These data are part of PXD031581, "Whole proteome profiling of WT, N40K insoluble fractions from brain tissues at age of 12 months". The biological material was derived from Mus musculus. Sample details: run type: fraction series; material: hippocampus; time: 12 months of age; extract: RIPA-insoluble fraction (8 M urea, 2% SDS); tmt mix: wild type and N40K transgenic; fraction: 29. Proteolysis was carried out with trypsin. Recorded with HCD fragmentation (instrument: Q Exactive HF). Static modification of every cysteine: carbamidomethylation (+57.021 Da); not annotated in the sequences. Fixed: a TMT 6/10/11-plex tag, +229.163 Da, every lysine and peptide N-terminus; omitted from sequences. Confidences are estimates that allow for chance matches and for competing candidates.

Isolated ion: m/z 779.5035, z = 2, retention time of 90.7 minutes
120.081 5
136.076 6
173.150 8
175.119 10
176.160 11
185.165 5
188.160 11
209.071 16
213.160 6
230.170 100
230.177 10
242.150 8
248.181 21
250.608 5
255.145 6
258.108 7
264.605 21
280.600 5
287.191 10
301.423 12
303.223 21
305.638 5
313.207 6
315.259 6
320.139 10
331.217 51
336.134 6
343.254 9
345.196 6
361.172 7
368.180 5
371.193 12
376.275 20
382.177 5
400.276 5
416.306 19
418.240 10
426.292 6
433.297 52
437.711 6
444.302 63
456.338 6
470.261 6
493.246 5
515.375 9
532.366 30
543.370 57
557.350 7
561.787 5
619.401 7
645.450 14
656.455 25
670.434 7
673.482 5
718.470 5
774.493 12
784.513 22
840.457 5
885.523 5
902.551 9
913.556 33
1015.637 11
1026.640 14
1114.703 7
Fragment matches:
- 185.165: int IV-CO
- 213.160: int IV
- 230.170: cleaved tag
- 242.150: int LQ
- 258.108: int QE
- 303.223: a(1)
- 331.217: b(1)
- 371.193: int LQE
- 376.275: y(1)
- 416.306: a(2)
- 426.292: b(2)-H2O
- 433.297: y(2)
- 444.302: b(2)
- 470.261: int VLQE
- 515.375: a(3)
- 532.366: y(3)
- 543.370: b(3)
- 645.450: y(4)
- 656.455: b(4)
- 774.493: y(5)
- 784.513: b(5)
- 885.523: y(6)-NH3
- 902.551: y(6)
- 913.556: b(6)
- 1015.637: y(7)
- 1026.640: b(7)
- 1114.703: y(8)
Proposed sequence: TIVLQEIVGK
How sure: firm, 99%
Modified residues: only the fixed ones
Elemental formula: C66[13C]8H130N14[15N]2O19
Calculated mass: 1556.9907 Da
Error: +1.1 ppm
Bonds covered: 9 of 9
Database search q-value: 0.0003
Organism: Mus musculus
Likely co-fragmented peptide: IIYVPLPDAATR (2+), giving y(1) 175.119, y(4) 418.240, b(2) 456.338, b(3) 619.401, b(4) 718.470, y(8) 840.457